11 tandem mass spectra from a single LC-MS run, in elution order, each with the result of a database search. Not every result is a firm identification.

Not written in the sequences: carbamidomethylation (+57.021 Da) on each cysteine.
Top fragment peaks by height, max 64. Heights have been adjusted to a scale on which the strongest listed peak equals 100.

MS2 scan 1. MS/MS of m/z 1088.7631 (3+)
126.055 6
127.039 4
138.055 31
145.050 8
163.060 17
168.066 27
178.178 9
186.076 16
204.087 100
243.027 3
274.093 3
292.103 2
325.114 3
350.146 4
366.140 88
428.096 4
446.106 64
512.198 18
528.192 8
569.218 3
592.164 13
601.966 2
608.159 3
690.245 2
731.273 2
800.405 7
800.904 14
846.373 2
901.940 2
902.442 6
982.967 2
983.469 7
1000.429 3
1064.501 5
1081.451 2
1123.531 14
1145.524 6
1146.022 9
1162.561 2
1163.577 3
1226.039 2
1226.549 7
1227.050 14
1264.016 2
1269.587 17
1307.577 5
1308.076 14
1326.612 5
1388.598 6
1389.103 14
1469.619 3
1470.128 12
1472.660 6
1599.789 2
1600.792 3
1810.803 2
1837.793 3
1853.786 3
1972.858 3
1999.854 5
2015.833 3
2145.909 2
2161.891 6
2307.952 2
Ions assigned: -
Possible identities: none found

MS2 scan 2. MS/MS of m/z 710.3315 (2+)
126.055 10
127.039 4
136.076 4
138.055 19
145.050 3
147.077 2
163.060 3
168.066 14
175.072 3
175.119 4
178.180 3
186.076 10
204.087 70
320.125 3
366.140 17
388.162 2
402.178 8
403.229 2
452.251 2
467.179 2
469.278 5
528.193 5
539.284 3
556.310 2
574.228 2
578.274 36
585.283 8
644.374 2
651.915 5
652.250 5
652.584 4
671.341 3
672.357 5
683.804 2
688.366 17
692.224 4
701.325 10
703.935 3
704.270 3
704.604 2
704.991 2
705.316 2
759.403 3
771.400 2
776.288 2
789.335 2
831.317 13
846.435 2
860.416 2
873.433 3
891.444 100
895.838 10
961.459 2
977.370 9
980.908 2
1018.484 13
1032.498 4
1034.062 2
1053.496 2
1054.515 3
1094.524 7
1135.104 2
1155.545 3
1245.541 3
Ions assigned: y1 (175.119), y3 (403.229), y5 (644.374), y6 (759.403), y7 (846.435), y8 (961.459), y9 (1018.484), y10 (1155.545), y10 2+ (578.274), b3 (402.178), b5 (574.228), b7 (776.288), b11 (1245.541), parent-H2O 2+ (701.325), Imm-Y (136.076)
Possible identities:
1. TYHGDSDLQLDR | 0.99
Modified residues: none
Intensity explained: 19%
Bond coverage: 8 of 11
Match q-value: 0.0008
Termini: one end was not made by the enzyme

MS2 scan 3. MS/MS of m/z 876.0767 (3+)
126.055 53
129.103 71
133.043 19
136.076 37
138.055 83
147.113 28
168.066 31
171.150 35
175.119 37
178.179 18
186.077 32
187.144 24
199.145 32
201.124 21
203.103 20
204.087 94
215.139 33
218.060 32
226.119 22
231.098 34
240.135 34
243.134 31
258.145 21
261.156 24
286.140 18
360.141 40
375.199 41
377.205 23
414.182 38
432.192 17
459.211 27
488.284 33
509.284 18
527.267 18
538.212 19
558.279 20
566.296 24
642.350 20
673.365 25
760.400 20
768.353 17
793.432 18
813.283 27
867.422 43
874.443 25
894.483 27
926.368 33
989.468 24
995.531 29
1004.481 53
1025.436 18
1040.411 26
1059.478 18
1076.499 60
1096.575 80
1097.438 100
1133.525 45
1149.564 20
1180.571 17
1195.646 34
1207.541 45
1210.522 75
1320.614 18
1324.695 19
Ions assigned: y1 (147.113), y2 (261.156), y3 (375.199), y4 (488.284), y6 (673.365), y7 (760.400), y8 (874.443), y9 (989.468), y10 (1076.499), y11 (1207.541), b2 (258.145), b6 (642.350), b13 (1320.614), y1-H2O (129.103), y10-NH3 (1059.478), b2-H2O (240.135), internal-N[Deamidated]GL (286.140), Imm-C(cam) (133.043)
Possible identities:
1. EKN[Deamidated]GLVSSCSVTGVMSDNSGQLNNK | 0.90
Modified residues: deamidation on N3
Intensity explained: 25%
Bond coverage: 13 of 24
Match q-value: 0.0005

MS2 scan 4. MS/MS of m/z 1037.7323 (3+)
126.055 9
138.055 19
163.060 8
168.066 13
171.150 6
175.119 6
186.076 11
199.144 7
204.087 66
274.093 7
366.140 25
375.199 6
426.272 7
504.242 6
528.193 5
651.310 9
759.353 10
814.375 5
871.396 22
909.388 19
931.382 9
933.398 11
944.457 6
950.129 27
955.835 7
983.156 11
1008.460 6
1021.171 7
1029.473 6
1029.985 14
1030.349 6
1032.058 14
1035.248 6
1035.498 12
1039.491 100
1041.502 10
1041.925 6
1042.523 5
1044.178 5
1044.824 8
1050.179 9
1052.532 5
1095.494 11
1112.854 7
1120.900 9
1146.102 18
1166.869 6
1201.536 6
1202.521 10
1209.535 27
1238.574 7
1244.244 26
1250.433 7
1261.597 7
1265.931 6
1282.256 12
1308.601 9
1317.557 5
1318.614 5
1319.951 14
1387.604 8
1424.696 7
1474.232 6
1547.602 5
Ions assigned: y1 (175.119), y3 (375.199), y4 (504.242), y5 (651.310), y6 (814.375), y7 (871.396), y9 (1041.502), y10 (1201.536), y12 (1387.604), y17 2+ (931.382), b10 (1030.349), b12 (1250.433), b19 2+ (955.835), b22 2+ (1120.900), parent-NH3 3+ (1032.058)
Possible identities:
1. GGSGHCDCQAGYGGEACGQ[Deamidated]CGLGYFEAER | 0.85
Modified residues: deamidation on Q19
Intensity explained: 17%
Bond coverage: 11 of 28
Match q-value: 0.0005

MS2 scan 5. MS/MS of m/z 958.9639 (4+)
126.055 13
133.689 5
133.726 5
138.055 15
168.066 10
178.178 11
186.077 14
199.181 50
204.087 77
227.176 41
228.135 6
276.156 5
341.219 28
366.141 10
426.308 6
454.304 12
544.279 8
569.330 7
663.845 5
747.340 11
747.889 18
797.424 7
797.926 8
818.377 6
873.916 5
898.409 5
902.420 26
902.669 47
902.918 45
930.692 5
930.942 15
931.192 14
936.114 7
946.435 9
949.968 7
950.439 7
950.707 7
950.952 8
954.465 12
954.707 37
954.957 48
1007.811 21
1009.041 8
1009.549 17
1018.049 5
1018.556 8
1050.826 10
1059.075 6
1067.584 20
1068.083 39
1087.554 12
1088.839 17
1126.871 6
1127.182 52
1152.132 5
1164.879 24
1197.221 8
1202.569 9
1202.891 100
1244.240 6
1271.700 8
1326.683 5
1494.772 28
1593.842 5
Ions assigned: y2 (276.156), y14 3+ (544.279), y32 3+ (1202.569), b2 (227.176), b3 (341.219), b4 (454.304), b5 (569.330), a2 (199.181), a4 (426.308), parent-NH3 4+ (954.465)
Possible identities:
1. IINLDNESQTTSSSNNEKPEQEKEEDIAVLAEEK selected as M+1 | 0.10
2. IINLDNESQTTSSSNN[Deamidated]EKPEQEKEEDIAVLAEEK | 0.10
3. IINLDNESQTTSSSN[Deamidated]NEKPEQEKEEDIAVLAEEK | 0.10
4. IINLDN[Deamidated]ESQTTSSSNNEKPEQEKEEDIAVLAEEK | 0.10

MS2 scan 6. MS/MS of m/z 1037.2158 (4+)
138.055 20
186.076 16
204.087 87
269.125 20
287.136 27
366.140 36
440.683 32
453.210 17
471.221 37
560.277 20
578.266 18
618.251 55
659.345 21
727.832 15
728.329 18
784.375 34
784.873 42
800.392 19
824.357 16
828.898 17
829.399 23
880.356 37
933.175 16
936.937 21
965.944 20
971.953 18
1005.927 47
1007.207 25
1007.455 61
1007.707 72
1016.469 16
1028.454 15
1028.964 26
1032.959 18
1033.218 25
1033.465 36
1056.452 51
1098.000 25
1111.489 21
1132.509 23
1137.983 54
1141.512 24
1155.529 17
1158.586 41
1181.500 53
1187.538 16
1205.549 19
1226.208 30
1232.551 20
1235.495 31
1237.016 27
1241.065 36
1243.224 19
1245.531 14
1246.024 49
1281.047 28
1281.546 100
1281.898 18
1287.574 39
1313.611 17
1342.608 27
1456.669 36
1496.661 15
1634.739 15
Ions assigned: y7 (880.356), y7 2+ (440.683), y10 (1235.495), y10 2+ (618.251), y17 2+ (1005.927), y18 2+ (1056.452), y19 2+ (1137.983), y20 2+ (1181.500), y21 2+ (1245.531), y22 2+ (1281.047), b3 (287.136), b5 (471.221), y18-H3PO4 2+ (1007.455), y20-H3PO4 2+ (1132.509), y21-NH3 2+ (1237.016), b3-H2O (269.125), b5-H2O (453.210), parent-NH3 4+ (1032.959), parent-NH3 4+ 13C (1033.218), parent-NH3 4+ 13C2 (1033.465)
Possible identities:
1. ASQPSPPAQEAGYSTLAQSYTPDHPSELPEEPSS[Phospho]PQER | 0.70
2. ASQPSPPAQEAGYSTLAQSYTPDHPSELPEEPS[Phospho]SPQER | 0.15
Positional isomers that this scan does not fully resolve.

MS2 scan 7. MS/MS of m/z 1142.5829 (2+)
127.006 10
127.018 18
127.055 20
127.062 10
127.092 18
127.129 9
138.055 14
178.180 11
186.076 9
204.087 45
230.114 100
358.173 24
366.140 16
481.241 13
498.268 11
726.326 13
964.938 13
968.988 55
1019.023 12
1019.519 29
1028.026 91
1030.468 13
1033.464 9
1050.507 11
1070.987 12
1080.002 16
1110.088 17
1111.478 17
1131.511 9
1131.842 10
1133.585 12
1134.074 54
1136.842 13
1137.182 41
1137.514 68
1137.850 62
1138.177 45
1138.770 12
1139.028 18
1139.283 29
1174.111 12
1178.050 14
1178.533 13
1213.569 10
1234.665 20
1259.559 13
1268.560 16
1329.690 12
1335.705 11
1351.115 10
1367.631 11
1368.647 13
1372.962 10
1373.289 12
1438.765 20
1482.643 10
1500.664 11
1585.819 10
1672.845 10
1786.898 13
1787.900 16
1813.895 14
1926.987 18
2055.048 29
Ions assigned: y2 (230.114), y3 (358.173), y12 (1234.665), y15 (1585.819), y16 (1672.845), y17 (1786.898), b6 (498.268), b11 (1050.507), b19 (1813.895), b20 (1926.987), b21 (2055.048), b21 2+ (1028.026), b6-NH3 (481.241), b21-H2O 2+ (1019.023), b21-NH3 2+ (1019.519), parent-H2O 2+ (1133.585), parent-NH3 2+ (1134.074), y17 13C (1787.900)
Possible identities:
1. GGNVGINSFGFGGSNVHVILQPN | 0.90
Modified residues: none
Intensity explained: 36%
Bond coverage: 7 of 22
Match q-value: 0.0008
Termini: one end was not made by the enzyme

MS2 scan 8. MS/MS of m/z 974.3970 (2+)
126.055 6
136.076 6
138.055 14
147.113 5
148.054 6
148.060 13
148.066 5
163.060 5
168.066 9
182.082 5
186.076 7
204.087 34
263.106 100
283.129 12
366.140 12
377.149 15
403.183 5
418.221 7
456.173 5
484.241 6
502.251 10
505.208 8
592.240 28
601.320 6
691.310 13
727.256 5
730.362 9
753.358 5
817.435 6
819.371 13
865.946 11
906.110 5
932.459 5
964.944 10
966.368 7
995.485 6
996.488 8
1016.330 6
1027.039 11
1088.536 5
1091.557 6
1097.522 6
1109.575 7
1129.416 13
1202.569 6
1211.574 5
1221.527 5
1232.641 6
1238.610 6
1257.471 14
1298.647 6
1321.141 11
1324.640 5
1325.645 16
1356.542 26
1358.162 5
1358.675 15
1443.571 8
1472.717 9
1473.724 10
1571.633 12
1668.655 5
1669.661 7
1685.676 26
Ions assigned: y2 (263.106), y3 (377.149), y5 (505.208), y6 (592.240), y7 (691.310), y8 (819.371), y9 (932.459), y11 (1221.527), b6 (727.256), b8 (1016.330), b9 (1129.416), b10 (1257.471), b11 (1356.542), b12 (1443.571), b14 (1571.633), b15 (1685.676), b15-NH3 (1668.655), Imm-Y (136.076), b15-NH3 13C (1669.661)
Possible identities:
1. DEGDYFCELQVSGANPM[Oxidation] | 0.98
Modified residues: oxidation on M17
Intensity explained: 46%
Bond coverage: 8 of 16
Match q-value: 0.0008
Termini: one end was not made by the enzyme

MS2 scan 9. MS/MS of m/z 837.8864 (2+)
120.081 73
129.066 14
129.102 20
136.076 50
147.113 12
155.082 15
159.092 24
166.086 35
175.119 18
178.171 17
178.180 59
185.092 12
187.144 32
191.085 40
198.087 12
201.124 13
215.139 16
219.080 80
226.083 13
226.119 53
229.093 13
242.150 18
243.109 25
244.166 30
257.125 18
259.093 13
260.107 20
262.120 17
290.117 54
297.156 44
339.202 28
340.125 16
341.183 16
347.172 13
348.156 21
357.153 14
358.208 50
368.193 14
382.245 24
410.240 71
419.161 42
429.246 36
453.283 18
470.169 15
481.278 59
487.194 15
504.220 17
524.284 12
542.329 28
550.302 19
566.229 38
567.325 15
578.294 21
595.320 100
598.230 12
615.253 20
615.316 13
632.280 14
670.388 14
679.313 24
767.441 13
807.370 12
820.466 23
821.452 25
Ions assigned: y1 (166.086), b2 (219.080), b3 (290.117), b4 (419.161), b5 (566.229), b6 (679.313), b7 (807.370), y3-H2O (347.172), y3-NH3 (348.156), b2-CH4SO (155.082), b3-CH4SO (226.119), b6-CH4SO (615.316), a2 (191.085), a3 (262.120), internal-NNQ (357.153), internal-QFNN (504.220), Imm-F (120.081)
Possible identities:
1. M[Oxidation]AAEFIQQFNNQAF | 0.99
Modified residues: oxidation on M1
Intensity explained: 32%
Bond coverage: 7 of 13
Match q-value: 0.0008
Termini: one end was not made by the enzyme

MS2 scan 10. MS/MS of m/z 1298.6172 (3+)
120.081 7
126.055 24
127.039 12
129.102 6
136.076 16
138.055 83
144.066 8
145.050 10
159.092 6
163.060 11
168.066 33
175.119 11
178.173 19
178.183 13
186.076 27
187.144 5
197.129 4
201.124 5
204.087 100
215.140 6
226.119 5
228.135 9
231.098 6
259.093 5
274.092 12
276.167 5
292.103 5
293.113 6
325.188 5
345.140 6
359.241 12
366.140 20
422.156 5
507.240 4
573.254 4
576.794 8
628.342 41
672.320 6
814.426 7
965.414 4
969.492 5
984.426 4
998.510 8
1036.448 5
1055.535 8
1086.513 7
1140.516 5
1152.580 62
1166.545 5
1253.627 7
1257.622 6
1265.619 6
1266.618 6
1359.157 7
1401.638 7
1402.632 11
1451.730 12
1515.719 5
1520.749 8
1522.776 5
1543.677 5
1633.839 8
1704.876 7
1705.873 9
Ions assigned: y1 (175.119), y3 (359.241), y6 (628.342), y7 (814.426), y9 (998.510), y10 (1055.535), y11 (1152.580), y11 2+ (576.794), y12 (1253.627), y14 (1451.730), b2 (215.140), b4 (507.240), b8 (965.414), b9 (1036.448), y15-H3PO4 (1520.749), y16-H3PO4 (1633.839), y17-H3PO4 (1704.876), b2-H2O (197.129), a2 (187.144), internal-YEE (422.156), Imm-Y (136.076), Imm-W (159.092), y17-H3PO4 13C (1705.873)
Possible identities:
1. TLYEEAEEASDISQQVANLAIS[Phospho]PTTPGPSWPGDALR | 0.90
Modified residues: phosphorylation on S22
Intensity explained: 33%
Bond coverage: 13 of 35

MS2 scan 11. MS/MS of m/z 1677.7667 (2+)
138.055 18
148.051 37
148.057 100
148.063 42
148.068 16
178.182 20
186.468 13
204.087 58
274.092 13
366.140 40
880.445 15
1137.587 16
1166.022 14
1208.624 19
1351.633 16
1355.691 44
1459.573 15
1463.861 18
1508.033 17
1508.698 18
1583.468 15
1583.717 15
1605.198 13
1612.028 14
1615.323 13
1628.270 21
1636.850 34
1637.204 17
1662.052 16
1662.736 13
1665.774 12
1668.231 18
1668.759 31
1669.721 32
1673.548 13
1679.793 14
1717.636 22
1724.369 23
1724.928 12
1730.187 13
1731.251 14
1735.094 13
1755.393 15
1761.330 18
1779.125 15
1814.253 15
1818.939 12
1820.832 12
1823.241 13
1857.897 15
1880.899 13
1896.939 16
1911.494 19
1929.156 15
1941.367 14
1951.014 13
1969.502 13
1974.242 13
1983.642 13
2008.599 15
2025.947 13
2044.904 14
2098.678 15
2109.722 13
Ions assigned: y8 (880.445), y11 (1137.587), y12 (1208.624), y13 (1355.691), y16 (1636.850), b12 (1459.573), b15 (1717.636), parent-H3PO4 2+ (1628.270), parent-NH3 2+ (1668.759)
Possible identities:
1. T[Phospho]TTSEELEDMLESGNPAIFASGIIMDSSISK selected as M+1 | 0.45
2. TTTSEELEDMLES[Phospho]GNPAIFASGIIMDSSISK selected as M+1 | 0.05
Positional isomers that this scan does not fully resolve.

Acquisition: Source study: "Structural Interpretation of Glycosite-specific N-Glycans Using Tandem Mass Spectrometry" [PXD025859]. Recorded for this sample: organism: Mus musculus; material: brain; treatment: untreated; extract: MAX glycopeptide enrichment. The protease here was trypsin. Mass spectrometer: Orbitrap Fusion Lumos. Fragmentation method: HCD.